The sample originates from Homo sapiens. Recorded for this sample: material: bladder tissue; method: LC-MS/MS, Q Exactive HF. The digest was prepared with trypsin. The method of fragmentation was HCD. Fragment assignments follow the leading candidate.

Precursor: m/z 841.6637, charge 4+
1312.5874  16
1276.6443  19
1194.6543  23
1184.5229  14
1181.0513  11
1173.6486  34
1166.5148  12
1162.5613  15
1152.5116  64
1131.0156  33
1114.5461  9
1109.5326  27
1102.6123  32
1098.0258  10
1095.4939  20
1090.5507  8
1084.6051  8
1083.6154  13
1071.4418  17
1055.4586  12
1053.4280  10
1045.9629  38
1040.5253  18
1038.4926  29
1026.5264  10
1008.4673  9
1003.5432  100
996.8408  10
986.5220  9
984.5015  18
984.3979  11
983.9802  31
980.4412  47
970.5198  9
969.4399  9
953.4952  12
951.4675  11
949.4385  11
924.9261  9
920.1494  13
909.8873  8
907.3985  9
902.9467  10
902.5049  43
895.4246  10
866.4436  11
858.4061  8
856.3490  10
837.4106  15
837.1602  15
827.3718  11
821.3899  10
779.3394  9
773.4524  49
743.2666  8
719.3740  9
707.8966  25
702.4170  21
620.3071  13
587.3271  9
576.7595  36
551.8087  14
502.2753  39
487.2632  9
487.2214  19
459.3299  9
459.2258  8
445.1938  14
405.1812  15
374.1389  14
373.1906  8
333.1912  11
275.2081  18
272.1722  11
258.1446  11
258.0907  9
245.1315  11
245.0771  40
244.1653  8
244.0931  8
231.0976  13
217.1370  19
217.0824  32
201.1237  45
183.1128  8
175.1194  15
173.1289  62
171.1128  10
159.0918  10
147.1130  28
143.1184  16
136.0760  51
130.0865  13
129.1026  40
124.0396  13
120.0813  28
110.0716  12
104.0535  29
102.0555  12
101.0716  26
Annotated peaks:
  147.1130 y1 +K
  275.2081 y2 +K
  459.3299 y4 +AL
  702.4170 y6 +NE
  773.4524 y7 +A
  1003.5432 y9 +TE
  502.2753 y9++
  1102.6123 y10 +V
  551.8087 y10++
  1173.6486 y11 +A
  587.3271 y11++
  953.4952 y25+++
  245.0771 b2 +DE
  743.2666 b6
  856.3490 b7 +L
  1071.4418 b9 +QS
  1184.5229 b10 +L
  1312.5874 b11 +Q
  980.4412 b16++
  1045.9629 b17++ +M
  1095.4939 b18++ +V
  1131.0156 b19++ +A
  129.1026 y1-H2O
  130.0865 y1-NH3
  986.5220 y9-NH3
  1084.6051 y10-H2O
  1053.4280 b9-H2O
  1166.5148 b10-H2O
  217.0824 a2
  837.1602 precursor-NH3++++
  143.1184 int. VA-CO
  171.1128 int. VA
  173.1289 int. SL-CO
  183.1128 int. SL-H2O
  201.1237 int. SL
  231.0976 int. ET
  244.0931 int. NE
  258.1446 int. KE
  101.0716 immonium Q
  102.0555 immonium E
  104.0535 immonium M
  110.0716 immonium H
  120.0813 immonium F
  837.4106 precursor-NH3++++ 13C
Top candidate: DEMETHLQSLQFDKEQMVAVTEANEALKK at M+1 (prob. 90%)
Calculated mass: 3361.6170 Da; Matched intensity: 55%; Cleavages seen: 17 of 28; Source protein: Golgin subfamily A member 3 (GOLGA3, Q08378); Position in protein: 930-958; Precursor neutral mass: 3362.626 Da (M+1 peak); Stretches of unproven order: D1-E2, M3-E4, T5-H6, Q8-S9, F12-Q16, T21-E22, N24-E25, A26-L27